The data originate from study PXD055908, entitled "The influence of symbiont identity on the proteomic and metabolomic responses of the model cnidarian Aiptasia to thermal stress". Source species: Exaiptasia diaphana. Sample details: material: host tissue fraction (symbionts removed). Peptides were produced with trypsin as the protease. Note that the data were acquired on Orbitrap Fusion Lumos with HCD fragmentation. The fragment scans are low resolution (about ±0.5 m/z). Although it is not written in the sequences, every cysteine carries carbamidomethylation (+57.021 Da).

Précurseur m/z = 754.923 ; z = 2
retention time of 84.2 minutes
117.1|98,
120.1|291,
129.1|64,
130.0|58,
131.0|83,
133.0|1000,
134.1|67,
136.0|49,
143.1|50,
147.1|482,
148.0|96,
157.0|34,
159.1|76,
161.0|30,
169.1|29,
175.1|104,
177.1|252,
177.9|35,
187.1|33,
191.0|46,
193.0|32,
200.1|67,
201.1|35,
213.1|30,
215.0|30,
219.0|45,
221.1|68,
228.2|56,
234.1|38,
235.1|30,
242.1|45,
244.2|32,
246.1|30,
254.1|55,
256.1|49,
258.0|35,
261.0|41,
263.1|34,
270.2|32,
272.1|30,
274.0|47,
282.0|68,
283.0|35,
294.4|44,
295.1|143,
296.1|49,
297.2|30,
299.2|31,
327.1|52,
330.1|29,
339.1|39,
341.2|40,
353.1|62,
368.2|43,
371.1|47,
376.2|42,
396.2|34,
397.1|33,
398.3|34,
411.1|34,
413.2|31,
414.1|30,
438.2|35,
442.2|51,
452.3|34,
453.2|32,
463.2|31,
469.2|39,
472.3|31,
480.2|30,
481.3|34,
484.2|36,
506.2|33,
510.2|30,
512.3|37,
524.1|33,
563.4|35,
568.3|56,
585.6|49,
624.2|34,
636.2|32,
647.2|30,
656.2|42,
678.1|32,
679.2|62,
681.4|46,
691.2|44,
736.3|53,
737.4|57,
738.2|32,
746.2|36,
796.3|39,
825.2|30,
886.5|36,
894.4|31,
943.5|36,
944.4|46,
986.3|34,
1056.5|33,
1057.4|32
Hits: {"LKQVVIDFLSAFE": "very likely"}
Mods: none | Chemical formula: C72H113N15O20 | Calculated mass: 1507.8286 Da | Matched intensity: 13% | Bond coverage: 5 of 12 | Protein: ATP synthase subunit alpha (A0A913X1G2) | Residues: 542-554 | Observed mass: 1507.831 Da | Order not fixed by the main ion series: L1-K2, Q3-V4, I6-F8, L9-A11, F12-E13
Peak assignments: 120.1 = immonium F, 295.1 = y2, 131.0 = y1-NH3, 353.1 = b3-NH3, 568.3 = b5, 242.1 = b2, 469.2 = b4, 943.5 = b8, 452.3 = b4-NH3